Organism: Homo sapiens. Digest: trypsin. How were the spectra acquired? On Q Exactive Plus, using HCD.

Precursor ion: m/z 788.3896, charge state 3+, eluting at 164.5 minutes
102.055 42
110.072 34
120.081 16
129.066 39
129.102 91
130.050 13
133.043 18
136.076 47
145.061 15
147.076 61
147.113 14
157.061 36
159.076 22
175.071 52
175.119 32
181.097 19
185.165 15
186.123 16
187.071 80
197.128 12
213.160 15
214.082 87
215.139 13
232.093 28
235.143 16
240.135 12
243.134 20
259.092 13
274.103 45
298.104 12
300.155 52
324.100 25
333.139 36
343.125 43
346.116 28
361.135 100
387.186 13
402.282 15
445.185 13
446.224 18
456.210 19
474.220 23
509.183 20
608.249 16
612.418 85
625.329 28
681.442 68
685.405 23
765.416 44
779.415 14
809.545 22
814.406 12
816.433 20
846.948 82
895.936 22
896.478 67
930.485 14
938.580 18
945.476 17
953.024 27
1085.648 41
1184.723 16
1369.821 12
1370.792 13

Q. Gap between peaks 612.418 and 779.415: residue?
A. They sit 166.997 apart, and that matches serine (S) with phosphorylation (residue mass 166.998).

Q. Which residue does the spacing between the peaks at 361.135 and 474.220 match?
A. A residue mass of 113.084, that of leucine or isoleucine (L/I), matches the observed gap of 113.085.

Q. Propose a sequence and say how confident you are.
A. SSGEIVYC(+57.02)GQVFEKS(+79.97)PLRVK, very high, 99%

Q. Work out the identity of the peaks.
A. [(147.113, "y1"), (402.282, "y3"), (612.418, "y5"), (779.415, "y6"), (814.406, "y13++"), (895.936, "y14++"), (945.476, "y15++"), (175.071, "b2"), (232.093, "b3"), (361.135, "b4"), (474.220, "b5"), (129.102, "y1-H2O"), (681.442, "y6-H3PO4"), (938.580, "y8-H3PO4"), (1085.648, "y9-H3PO4"), (1184.723, "y10-H3PO4"), (685.405, "y12-H3PO4++"), (765.416, "y13-H3PO4++"), (846.948, "y14-H3PO4++"), (896.478, "y15-H3PO4++"), (953.024, "y16-H3PO4++"), (157.061, "b2-H2O"), (214.082, "b3-H2O"), (343.125, "b4-H2O"), (456.210, "b5-H2O"), (147.076, "a2"), (333.139, "a4"), (446.224, "a5"), (145.061, "internal-SG"), (159.076, "internal-GE-CO"), (185.165, "internal-IV-CO"), (187.071, "internal-GE"), (213.160, "internal-IV"), (215.139, "internal-EI-CO"), (243.134, "internal-EI"), (274.103, "internal-SGE"), (300.155, "internal-GEI"), (324.100, "internal-YC(+57.02)"), (346.116, "internal-C(+57.02)GQ"), (387.186, "internal-SGEI"), (445.185, "internal-C(+57.02)GQV"), (509.183, "internal-YC(+57.02)GQ"), (102.055, "immonium E"), (120.081, "immonium F"), (133.043, "immonium C(cam)"), (136.076, "immonium Y")]

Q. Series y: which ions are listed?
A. y1, y3, y5, y6, y13, y14 and y15.

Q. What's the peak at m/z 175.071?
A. mz=175.071; ion=b2; description=the first 2 residues (SS), charge 1+

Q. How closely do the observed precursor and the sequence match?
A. Calculation gives m/z 788.3870, hence an error of +3.3 ppm.

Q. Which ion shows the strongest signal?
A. The ion b4 accounts for m/z 361.135: the first 4 residues (SSGE), charge 1+.